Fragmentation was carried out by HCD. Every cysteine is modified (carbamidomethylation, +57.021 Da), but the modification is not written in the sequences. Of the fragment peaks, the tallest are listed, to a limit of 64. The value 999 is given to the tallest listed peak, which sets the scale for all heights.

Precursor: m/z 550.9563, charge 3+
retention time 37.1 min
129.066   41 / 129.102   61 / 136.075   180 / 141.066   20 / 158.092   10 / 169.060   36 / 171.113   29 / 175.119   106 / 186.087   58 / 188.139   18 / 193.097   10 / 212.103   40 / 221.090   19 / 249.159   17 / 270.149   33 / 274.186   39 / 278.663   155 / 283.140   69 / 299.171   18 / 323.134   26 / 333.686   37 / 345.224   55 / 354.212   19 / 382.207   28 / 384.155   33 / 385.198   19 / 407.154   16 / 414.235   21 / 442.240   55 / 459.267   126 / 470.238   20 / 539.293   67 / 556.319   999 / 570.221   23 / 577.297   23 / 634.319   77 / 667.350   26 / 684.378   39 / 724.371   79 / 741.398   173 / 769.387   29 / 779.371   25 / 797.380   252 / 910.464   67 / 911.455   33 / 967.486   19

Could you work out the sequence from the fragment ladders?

The uncharged mass of the precursor at m/z 550.9563 (3+) is 1649.847 Da.

y series | from C-terminus | start H2O + H+ (19.018):
y1 175.119: +156.101 = R
y2 274.186: +99.067 = V
y3 345.224: +71.038 = A
y4 459.267: +114.043 = N
y5 556.319: +97.052 = P
y6 684.378: +128.059 = Q
y7 741.398: +57.020 = G
Step from the last y ion to MH+: 909.46 = a gap, not read here

The b-ion series, read from the N-terminus, with a start of 1.007 (one proton):
b ion 414.235: +413.228 = a gap, not read here
b ion 577.297: +163.062 = Y
b ion 634.319: +57.022 = G
b ion 797.380: +163.061 = Y
b ion 910.464: +113.084 = L/I
b ion 967.486: +57.022 = G

Combined: (413.228 Da)YGYLGQPNAVR. These steps give only the mass of each gap. L = Leu or Ile.

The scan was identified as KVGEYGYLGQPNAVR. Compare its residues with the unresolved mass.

413.228 = KVGE (calculated 413.227)
Calculated mass 1649.853 Da; observed 1649.847 Da.

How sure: firm, 99%
Peak assignments:
y5: 556.32
b7: 797.38
imm Y: 136.08
y7: 741.40
y5++: 278.66
y4: 459.27
y1: 175.12
y7-NH3: 724.37
b6: 634.32
int. GQP: 283.14
b8: 910.46
y5-NH3: 539.29
int. GQ: 186.09
y4-NH3: 442.24
y3: 345.22
int. PN: 212.10
y6: 684.38
y2: 274.19
y5-NH3++: 270.15
int. YGY: 384.16
int. LG: 171.11
a7: 769.39
int. PNAV: 382.21
y6-NH3: 667.35
b7-H2O: 779.37
b5: 577.30
b4: 414.24
int. YG: 221.09
b9: 967.49
int. LGQ: 299.17
int. GEYG: 407.15
y1-NH3: 158.09
int. YG-CO: 193.10